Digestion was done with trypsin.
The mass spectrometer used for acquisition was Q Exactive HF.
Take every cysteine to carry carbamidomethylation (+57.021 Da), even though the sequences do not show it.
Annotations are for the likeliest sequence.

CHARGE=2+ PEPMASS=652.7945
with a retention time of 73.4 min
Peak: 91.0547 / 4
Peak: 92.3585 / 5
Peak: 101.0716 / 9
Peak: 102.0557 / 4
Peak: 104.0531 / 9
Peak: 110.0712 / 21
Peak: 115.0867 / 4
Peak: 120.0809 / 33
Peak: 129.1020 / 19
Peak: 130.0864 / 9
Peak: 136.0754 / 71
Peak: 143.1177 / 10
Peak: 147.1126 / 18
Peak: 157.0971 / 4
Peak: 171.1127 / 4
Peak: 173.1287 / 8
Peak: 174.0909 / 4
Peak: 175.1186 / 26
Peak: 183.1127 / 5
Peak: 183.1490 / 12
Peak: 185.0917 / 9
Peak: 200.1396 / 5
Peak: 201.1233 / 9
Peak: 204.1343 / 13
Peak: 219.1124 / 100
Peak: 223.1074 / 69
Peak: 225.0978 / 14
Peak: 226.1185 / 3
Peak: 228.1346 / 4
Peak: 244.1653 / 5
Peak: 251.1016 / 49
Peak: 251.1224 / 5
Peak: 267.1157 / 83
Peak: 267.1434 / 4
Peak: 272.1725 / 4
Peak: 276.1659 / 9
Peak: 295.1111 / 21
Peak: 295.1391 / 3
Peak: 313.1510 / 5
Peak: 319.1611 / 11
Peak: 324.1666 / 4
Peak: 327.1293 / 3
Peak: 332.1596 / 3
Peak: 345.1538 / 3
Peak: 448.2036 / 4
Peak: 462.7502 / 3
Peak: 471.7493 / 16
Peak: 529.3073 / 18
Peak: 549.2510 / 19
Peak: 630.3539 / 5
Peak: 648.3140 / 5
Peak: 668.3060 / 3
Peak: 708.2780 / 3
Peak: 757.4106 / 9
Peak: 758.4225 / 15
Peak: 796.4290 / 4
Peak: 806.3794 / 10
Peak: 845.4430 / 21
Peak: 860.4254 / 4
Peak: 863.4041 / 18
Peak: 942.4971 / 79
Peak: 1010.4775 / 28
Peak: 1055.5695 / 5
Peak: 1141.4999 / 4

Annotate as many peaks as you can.
102.0557 is imm. E; 104.0531 is imm. M; 120.0809 is imm. F; 129.1020 is y1-H2O; 130.0864 is y1-NH3; 136.0754 is imm. Y; 147.1126 is y1; 204.1343 is y2; 267.1157 is a2; 295.1111 is b2; 319.1611 is y3; 448.2036 is y4; 549.2510 is y5; 648.3140 is y6; 863.4041 is y9; 1010.4775 is y10

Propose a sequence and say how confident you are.
1. YMFGGTVTEDGK - high
Probably co-isolated: SYLPSQTPSGLR, charge 2, m/z 653.35; its peaks: 175.1186 is y1; 251.1016 is b2; 529.3073 is y5; 630.3539 is y6; 845.4430 is y8; 942.4971 is y9